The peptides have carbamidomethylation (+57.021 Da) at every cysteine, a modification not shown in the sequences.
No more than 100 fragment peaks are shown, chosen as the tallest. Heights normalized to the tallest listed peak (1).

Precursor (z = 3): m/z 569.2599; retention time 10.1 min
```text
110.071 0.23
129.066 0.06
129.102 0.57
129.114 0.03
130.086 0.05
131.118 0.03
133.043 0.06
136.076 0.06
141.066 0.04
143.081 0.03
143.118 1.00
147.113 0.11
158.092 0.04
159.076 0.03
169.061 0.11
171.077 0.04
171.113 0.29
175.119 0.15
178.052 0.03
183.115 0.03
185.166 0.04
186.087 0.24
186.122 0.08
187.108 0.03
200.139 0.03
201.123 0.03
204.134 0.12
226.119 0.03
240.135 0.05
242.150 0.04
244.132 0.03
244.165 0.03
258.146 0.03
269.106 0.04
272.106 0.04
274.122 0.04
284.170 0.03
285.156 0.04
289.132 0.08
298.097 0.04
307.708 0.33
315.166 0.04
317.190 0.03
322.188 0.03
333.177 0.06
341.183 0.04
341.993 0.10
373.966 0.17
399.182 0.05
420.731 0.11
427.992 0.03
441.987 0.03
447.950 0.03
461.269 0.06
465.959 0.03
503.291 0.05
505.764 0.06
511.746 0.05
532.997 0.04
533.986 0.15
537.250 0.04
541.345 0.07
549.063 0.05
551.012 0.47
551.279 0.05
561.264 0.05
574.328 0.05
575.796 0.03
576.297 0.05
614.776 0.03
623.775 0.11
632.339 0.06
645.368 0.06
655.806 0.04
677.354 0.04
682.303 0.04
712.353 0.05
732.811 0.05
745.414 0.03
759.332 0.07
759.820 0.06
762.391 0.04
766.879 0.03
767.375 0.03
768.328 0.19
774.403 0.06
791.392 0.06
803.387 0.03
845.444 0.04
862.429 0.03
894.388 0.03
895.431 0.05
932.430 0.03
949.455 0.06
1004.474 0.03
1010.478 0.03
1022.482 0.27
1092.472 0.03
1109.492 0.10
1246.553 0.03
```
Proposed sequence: GIASMHCSANTDKEGK, probability 0.99
Mods: only the fixed ones
Chemical formula: C67H112N22O26S2
Intensity explained: 45%
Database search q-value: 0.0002
Order taken from the database: G1-I2, S4-M5
What each peak is:
- 143.12: a2
- 129.10: y1-H2O
- 171.11: b2
- 110.07: imm(H)
- 768.33: y14++
- 204.13: y2
- 623.78: y11++
- 147.11: y1
- 1109.49: y10
- 186.12: y2-H2O
- 759.33: y14-H2O++
- 759.82: y14-NH3++
- 791.39: y7
- 333.18: y3
- 949.46: y9
- 461.27: y4
- 133.04: imm(C(cam))
- 576.30: y5
- 732.81: y13++
- 130.09: y1-NH3
- 677.35: y6
- 242.15: b3
- 315.17: y3-H2O
- 187.11: y2-NH3
- 932.43: y9-NH3
- 1246.55: y11
- 1092.47: y10-NH3
- 862.43: y8
- 614.78: y11-H2O++

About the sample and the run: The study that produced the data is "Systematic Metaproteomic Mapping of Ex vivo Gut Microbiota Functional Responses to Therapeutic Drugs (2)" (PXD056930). Sample details: organism: human gut metagenome; material: feces (ex vivo cultured gut microbiota). The sample was digested using trypsin. Precursors were fragmented using HCD; instrument: Orbitrap Exploris 480.